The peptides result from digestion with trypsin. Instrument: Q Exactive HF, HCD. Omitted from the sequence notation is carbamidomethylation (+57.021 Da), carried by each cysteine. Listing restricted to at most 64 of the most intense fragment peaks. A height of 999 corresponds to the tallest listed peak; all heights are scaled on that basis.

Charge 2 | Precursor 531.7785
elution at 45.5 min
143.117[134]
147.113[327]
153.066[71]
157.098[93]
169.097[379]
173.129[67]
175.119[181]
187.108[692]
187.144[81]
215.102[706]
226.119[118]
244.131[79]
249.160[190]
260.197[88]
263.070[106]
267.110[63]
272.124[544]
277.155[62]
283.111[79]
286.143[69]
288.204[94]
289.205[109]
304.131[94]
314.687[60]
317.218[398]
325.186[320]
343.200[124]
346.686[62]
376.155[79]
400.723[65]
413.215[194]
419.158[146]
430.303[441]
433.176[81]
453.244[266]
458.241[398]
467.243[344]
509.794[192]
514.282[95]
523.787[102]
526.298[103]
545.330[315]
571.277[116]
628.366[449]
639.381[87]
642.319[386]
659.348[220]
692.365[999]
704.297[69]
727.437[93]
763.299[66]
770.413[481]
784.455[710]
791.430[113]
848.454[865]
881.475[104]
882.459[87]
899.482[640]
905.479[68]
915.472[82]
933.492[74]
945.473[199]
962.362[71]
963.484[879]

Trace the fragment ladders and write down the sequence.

Precursor m/z 531.7785 at 2+ works out to 1061.542 Da neutral mass.

Beginning at water plus a proton (19.018), read the y ions from the C-terminus:
y1 147.113: +128.095 = K
y2 260.197: +113.084 = L/I
y3 317.218: +57.021 = G
y4 430.303: +113.085 = L/I
y5 545.330: +115.027 = D
y6 692.365: +147.035 = M(+15.99)
y7 791.430: +99.065 = V
y8 848.454: +57.024 = G
y9 963.484: +115.030 = D
From: last y ion; to: whole peptide (MH+); difference: 99.07 = V

Start at 1.007 (a proton) and follow the b series from the N-terminus:
b2 215.102: +214.095 = perhaps D + V (order unknown)
b3 272.124: +57.022 = G

For the matched peptide, VDGVM[Oxidation]DLGIK, the calculated mass is 1061.543 Da. Caveat: nothing in these steps tells L from I.

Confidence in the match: confident, 99%
Fragment annotation: 147.113 [y1] | 157.098 [GV internal] | 187.108 [a2] | 215.102 [b2] | 244.131 [a3] | 260.197 [y2] | 263.070 [M[Oxidation]D internal] | 272.124 [b3] | 304.131 [GVM[Oxidation] internal] | 314.687 [y6-CH4SO++] | 317.218 [y3] | 346.686 [y6++] | 376.155 [M[Oxidation]DL internal] | 419.158 [DGVM[Oxidation] internal] | 430.303 [y4] | 433.176 [M[Oxidation]DLG internal] | 545.330 [y5] | 628.366 [y6-CH4SO] | 692.365 [y6] | 727.437 [y7-CH4SO] | 784.455 [y8-CH4SO] | 791.430 [y7] | 848.454 [y8] | 899.482 [y9-CH4SO] | 945.473 [y9-H2O] | 963.484 [y9]